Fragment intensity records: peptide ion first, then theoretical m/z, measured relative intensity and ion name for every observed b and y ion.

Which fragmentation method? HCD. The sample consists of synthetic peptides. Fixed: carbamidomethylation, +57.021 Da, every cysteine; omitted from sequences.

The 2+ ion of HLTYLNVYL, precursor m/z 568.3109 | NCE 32
132.102,14 <y1>
251.150,23 <b2>
295.165,41 <y2>
314.676,5 <b5(2+)>
352.198,9 <b3>
371.698,3 <b6(2+)>
515.261,29 <b4>
628.345,28 <b5>
742.388,100 <b6>
841.457,53 <b7>
1004.520,5 <b8>

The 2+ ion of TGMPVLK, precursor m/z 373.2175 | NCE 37
147.113,51 <y1>
159.076,36 <b2>
228.663,6 <y4(2+)>
260.197,100 <y2>
290.117,2 <b3>
359.265,15 <y3>
387.170,1 <b4>
456.318,59 <y4>
587.359,4 <y5>
644.380,6 <y6>

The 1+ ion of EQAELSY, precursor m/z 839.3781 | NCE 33
182.081,23 <y1>
258.108,100 <b2>
269.113,56 <y2>
329.146,90 <b3>
382.197,13 <y3>
458.188,64 <b4>
511.240,5 <y4>
571.272,13 <b5>
658.304,8 <b6>

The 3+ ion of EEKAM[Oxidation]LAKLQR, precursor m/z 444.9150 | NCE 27
175.119,15 <y1>
208.634,6 <y3(2+)>
259.092,6 <b2>
272.682,20 <y4(2+)>
303.178,24 <y2>
308.200,15 <y5(2+)>
359.676,2 <b6(2+)>
364.742,10 <y6(2+)>
416.262,100 <y3>
438.260,19 <y7(2+)>
458.225,2 <b4>
473.779,61 <y8(2+)>
537.826,64 <y9(2+)>
544.357,83 <y4>
579.813,3 <b10(2+)>
602.348,10 <y10(2+)>
605.260,3 <b5>
615.394,28 <y5>
718.344,2 <b6>
728.478,8 <y6>
789.381,2 <b7>
946.550,1 <y8>

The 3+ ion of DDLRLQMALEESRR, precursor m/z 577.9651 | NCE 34
175.119,100 <y1>
209.630,67 <y3(2+)>
231.061,17 <b2>
274.151,50 <y4(2+)>
338.672,17 <y5(2+)>
371.198,17 <b6(2+)>
395.214,17 <y6(2+)>
418.252,8 <y3>
430.733,17 <y7(2+)>
436.718,8 <b7(2+)>
496.253,25 <y8(2+)>
500.246,8 <b4>
547.295,17 <y4>
560.282,25 <y9(2+)>
616.824,50 <y10(2+)>
676.337,17 <y5>
741.389,25 <b6>
779.388,8 <b13(2+)>
789.421,8 <y6>
872.429,17 <b7>
943.467,17 <b8>

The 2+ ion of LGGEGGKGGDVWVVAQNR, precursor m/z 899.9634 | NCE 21
175.119,19 <y1>
417.220,13 <y3>
488.258,71 <y4>
587.326,48 <y5>
599.315,74 <b7>
656.336,19 <b8>
664.857,13 <y12(2+)>
686.394,29 <y6>
693.368,16 <y13(2+)>
721.879,74 <y14(2+)>
814.911,48 <y16(2+)>
828.385,68 <b10>
843.421,29 <y17(2+)>
872.474,52 <y7>
927.453,39 <b11>
971.542,48 <y8>
1113.532,16 <b12>
1143.591,16 <y10>
1200.612,100 <y11>
1212.601,23 <b13>
1311.669,35 <b14>
1442.750,10 <y14>
1510.765,10 <b16>
1624.808,10 <b17>

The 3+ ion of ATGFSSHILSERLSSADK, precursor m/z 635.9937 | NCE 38
147.113,56 <y1>
173.092,38 <b2>
230.114,3 <b3>
262.140,36 <y2>
333.177,4 <y3>
388.717,3 <y7(2+)>
420.209,13 <y4>
496.754,8 <y9(2+)>
507.241,13 <y5>
553.296,21 <y10(2+)>
609.838,14 <y11(2+)>
620.325,10 <y6>
678.367,37 <y12(2+)>
721.884,28 <y13(2+)>
765.400,47 <y14(2+)>
776.426,10 <y7>
787.402,3 <b15(2+)>
801.389,3 <b8>
838.934,11 <y15(2+)>
867.444,36 <y16(2+)>
905.469,13 <y8>
992.501,59 <y9>
1105.585,100 <y10>
1218.669,54 <y11>
1355.728,8 <y12>

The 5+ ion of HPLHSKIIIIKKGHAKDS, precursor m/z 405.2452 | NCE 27
106.050,13 <y1>
221.077,8 <y2>
235.119,18 <b2>
243.135,24 <b4(2+)>
279.138,5 <y5(2+)>
286.651,3 <b5(2+)>
290.831,4 <y8(3+)>
307.648,5 <y6(2+)>
309.524,6 <b8(3+)>
328.526,11 <y9(3+)>
347.219,5 <b9(3+)>
348.203,20 <b3>
349.172,10 <y3>
350.698,16 <b6(2+)>
366.221,8 <y10(3+)>
371.696,18 <y7(2+)>
403.915,9 <y11(3+)>
407.240,29 <b7(2+)>
420.209,19 <y4>
435.743,92 <y8(2+)>
441.610,9 <y12(3+)>
463.782,56 <b8(2+)>
470.310,3 <b12(3+)>
484.308,13 <y13(3+)>
489.317,9 <b13(3+)>
492.285,100 <y9(2+)>
513.319,27 <y14(3+)>
520.324,34 <b9(2+)>
548.827,49 <y10(2+)>
557.268,5 <y5>
559.005,28 <y15(3+)>
572.294,3 <b5>
576.866,3 <b10(2+)>
596.700,9 <y16(3+)>
605.369,25 <y11(2+)>
614.289,13 <y6>
661.911,13 <y12(2+)>
700.389,3 <b6>
742.384,19 <y7>
813.473,3 <b7>
870.479,8 <y8>
926.557,1 <b8>
983.563,4 <y9>

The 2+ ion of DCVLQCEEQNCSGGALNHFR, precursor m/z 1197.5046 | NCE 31
175.119,30 <y1>
276.065,81 <b2>
322.187,36 <y2>
375.133,100 <b3>
459.246,35 <y3>
488.217,37 <b4>
573.289,37 <y4>
616.276,13 <b5>
686.373,21 <y5>
757.410,8 <y6>
776.307,12 <b6>
814.432,17 <y7>
871.453,28 <y8>
889.870,23 <y15(2+)>
953.900,15 <y16(2+)>
958.485,33 <y9>
1010.442,32 <y17(2+)>
1034.392,4 <b8>
1059.976,13 <y18(2+)>
1118.516,38 <y10>
1139.991,11 <y19(2+)>
1162.450,5 <b9>
1232.559,51 <y11>
1360.618,38 <y12>
1489.660,29 <y13>
1618.703,24 <y14>
1778.733,39 <y15>
1906.792,22 <y16>

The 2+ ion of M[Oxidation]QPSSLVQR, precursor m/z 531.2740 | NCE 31
175.119,3 <y1>
276.101,21 <b2>
303.178,3 <y2>
393.727,9 <y7(2+)>
402.246,3 <y3>
515.330,3 <y4>
602.362,5 <y5>
689.394,7 <y6>
786.447,100 <y7>
914.505,2 <y8>